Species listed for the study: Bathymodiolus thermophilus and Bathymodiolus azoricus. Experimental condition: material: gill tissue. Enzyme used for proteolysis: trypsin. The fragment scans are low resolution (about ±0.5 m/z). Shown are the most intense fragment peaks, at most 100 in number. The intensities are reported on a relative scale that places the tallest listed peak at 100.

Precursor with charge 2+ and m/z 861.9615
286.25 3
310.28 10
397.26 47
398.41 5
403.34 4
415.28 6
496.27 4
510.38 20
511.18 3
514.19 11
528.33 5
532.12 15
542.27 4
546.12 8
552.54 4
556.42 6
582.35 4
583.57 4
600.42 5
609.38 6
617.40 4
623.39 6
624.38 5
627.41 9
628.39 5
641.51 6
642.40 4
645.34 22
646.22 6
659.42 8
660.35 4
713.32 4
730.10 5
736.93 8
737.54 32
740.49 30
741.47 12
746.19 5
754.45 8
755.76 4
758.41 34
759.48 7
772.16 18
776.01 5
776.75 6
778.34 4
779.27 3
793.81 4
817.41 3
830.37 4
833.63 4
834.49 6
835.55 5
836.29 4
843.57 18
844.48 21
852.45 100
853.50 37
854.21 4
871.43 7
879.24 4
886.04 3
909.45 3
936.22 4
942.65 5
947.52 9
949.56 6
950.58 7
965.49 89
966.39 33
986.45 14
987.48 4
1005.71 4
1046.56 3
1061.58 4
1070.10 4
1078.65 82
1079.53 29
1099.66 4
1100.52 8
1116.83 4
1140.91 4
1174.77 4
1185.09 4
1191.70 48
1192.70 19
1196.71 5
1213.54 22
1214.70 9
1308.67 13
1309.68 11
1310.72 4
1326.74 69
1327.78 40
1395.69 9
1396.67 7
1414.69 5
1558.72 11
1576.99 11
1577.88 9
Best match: VSDTEIILDNILSYK
ID confidence: 99%
Modifications: none
Backbone bonds with an ion: 11 of 14
Residues the ladder does not order: V1-T4
What each peak is: {"310.28": "y2", "397.26": "y3", "398.41": "y3 M+1", "403.34": "b4", "510.38": "y4", "514.19": "b5-H2O", "532.12": "b5", "617.40": "a6", "623.39": "y5", "627.41": "b6-H2O", "645.34": "b6", "646.22": "b6 M+1", "737.54": "y6", "740.49": "b7-H2O", "741.47": "b7-H2O M+1", "758.41": "b7", "759.48": "b7 M+1", "834.49": "y7-H2O", "852.45": "y7", "871.43": "b8", "947.52": "y8-H2O", "965.49": "y8", "966.39": "y8 M+1", "986.45": "b9", "987.48": "b9 M+1", "1061.58": "y9-NH3", "1078.65": "y9", "1079.53": "y9 M+1", "1100.52": "b10", "1174.77": "y10-NH3", "1191.70": "y10", "1192.70": "y10 M+1", "1196.71": "b11-NH3", "1213.54": "b11", "1214.70": "b11 M+1", "1308.67": "b12-H2O", "1326.74": "b12", "1327.78": "b12 M+1", "1395.69": "b13-H2O", "1558.72": "b14-H2O", "1576.99": "b14", "1577.88": "b14 M+1"}